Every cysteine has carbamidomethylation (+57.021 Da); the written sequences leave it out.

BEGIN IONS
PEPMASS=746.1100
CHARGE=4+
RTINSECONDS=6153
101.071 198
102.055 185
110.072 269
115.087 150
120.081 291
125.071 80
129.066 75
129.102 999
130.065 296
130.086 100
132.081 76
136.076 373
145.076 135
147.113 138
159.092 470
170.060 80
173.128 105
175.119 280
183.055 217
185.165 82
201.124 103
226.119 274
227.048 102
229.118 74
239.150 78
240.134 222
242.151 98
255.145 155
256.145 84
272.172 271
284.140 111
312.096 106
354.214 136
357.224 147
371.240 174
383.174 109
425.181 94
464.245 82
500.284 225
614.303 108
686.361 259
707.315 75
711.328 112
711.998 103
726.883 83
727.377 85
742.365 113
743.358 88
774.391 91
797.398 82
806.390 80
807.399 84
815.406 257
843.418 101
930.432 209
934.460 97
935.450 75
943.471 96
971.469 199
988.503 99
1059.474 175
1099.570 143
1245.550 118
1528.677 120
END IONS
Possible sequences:
1. LSRPCQTQKPQ[Deamidated]KPWWEDEWEVPR, probability 0.50
2. LSRPCQTQKPQKPWWEDEWEVPR selected as M+1, probability 0.40
Protein's organism: Homo sapiens | Observed mass: 2980.411 Da
Matched peaks (first sequence): 101.07: immonium Q | 102.06: immonium E | 159.09: immonium W | 173.13: a(2) | 175.12: y(1) | 201.12: b(2) | 255.15: y(2)-NH3 | 272.17: y(2) | 354.21: y(3)-NH3 | 357.22: b(3) | 371.24: y(3) | 500.28: y(4) | 614.30: b(5) | 686.36: y(5) | 707.32: y(10)-H2O^2 | 727.38: b(12)^2 | 742.37: b(6) | 797.40: y(6)-H2O | 815.41: y(6) | 843.42: b(7) | 930.43: y(7) | 943.47: a(8) | 971.47: b(8) | 1059.47: y(8) | 1099.57: b(9) | 1245.55: y(9) | 1528.68: y(11)

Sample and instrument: Sample organism: Homo sapiens. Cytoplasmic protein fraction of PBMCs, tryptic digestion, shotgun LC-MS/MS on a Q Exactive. Experimental condition: material: peripheral blood mononuclear cells; treatment: inflammatory stimulation; extract: cytoplasmic protein fraction; method: Q Exactive, shotgun LC-MS/MS. Proteolysis was carried out with trypsin. The method of fragmentation was HCD.